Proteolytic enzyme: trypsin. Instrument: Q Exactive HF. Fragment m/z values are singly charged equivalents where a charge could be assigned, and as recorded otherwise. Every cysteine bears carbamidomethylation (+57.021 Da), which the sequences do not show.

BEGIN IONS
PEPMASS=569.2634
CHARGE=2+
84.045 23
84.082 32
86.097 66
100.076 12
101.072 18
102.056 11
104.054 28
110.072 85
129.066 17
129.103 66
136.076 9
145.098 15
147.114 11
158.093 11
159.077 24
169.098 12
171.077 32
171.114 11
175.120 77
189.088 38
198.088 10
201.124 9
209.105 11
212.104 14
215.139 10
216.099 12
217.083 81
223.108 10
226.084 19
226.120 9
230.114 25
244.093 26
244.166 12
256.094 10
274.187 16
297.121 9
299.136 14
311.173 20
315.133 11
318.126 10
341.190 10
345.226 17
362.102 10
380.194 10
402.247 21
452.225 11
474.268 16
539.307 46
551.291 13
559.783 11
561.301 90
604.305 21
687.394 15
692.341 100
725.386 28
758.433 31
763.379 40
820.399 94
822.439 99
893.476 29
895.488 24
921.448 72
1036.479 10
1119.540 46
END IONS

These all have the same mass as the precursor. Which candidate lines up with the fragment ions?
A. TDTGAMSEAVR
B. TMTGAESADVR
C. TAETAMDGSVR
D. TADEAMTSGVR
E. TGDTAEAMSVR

Which one? A, TDTGAMSEAVR. Number of matched b and y ions: 11 for A, 3 for B, 3 for C, 3 for D and 6 for E.

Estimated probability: 99%
Interpreted peaks: immonium E-H2O (84.05) | immonium E (102.06) | immonium M (104.05) | y1-NH3 (158.09) | y1 (175.12) | a2 (189.09) | int TGA-H2O (212.10) | b2 (217.08) | int TGA (230.11) | y2 (274.19) | y3 (345.23) | y9-H2O²⁺ (452.23) | y4 (474.27) | y5 (561.30) | y6 (692.34) | y7 (763.38) | y8 (820.40) | y9 (921.45) | y10 (1036.48)